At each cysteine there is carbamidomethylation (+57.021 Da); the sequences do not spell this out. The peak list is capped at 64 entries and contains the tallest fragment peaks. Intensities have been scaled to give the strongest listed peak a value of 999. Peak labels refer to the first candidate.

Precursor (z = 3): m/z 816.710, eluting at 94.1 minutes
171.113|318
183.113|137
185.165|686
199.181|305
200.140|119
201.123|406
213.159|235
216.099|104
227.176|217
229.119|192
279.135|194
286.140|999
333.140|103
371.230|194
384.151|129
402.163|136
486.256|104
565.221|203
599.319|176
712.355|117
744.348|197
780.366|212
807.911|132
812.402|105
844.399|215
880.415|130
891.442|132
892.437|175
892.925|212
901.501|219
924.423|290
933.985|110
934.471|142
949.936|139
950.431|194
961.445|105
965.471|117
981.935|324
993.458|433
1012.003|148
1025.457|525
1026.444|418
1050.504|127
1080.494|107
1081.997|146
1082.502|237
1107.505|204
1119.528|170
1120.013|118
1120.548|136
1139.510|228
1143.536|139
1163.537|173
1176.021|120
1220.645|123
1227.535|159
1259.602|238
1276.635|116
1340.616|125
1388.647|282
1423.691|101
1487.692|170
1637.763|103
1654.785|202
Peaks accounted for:
- y8, 965.471
- y9 +D, 1080.494
- y10 +M[Oxidation], 1227.535
- y11 +I, 1340.616
- y12 +F, 1487.692
- y12²⁺, 744.348
- y14²⁺ +SL, 844.399
- y15²⁺ +C, 924.423
- y16²⁺ +D, 981.935
- y17²⁺ +S, 1025.457
- y18²⁺ +L, 1081.997
- y19²⁺ +D, 1139.510
- b2 +VA, 171.113
- b3 +D, 286.140
- b5 +LS, 486.256
- b9, 961.445
- y10-CH4SO, 1163.537
- y12-CH4SO, 1423.691
- y14-CH4SO²⁺, 812.402
- y16-CH4SO²⁺, 949.936
- y17-CH4SO²⁺, 993.458
- y19-CH4SO²⁺, 1107.505
- y16-CH4SO²⁺ 13C, 950.431
- y18²⁺ 13C, 1082.502
Proposed peptides:
1) VADLSDCSLFIM[Oxidation]DEADKM[Oxidation]LSR - 0.99
Modifications: oxidation on M12 and oxidation on M18 | Molecular formula: C101H166N26O38S3 | Calculated monoisotopic mass: 2447.1018 Da | Share of listed intensity explained: 43% | Bonds covered: 11 of 20 | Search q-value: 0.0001 | Taxon: Saccharomyces cerevisiae | Neutral mass: 2447.108 Da | Order taken from the database: V1-A2, S8-L9, E14-R21

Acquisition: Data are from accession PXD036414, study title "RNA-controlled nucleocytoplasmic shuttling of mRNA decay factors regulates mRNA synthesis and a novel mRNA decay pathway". The biological material was derived from Saccharomyces cerevisiae. Enzyme used for proteolysis: trypsin. MS instrument: Q Exactive | fragmentation: HCD.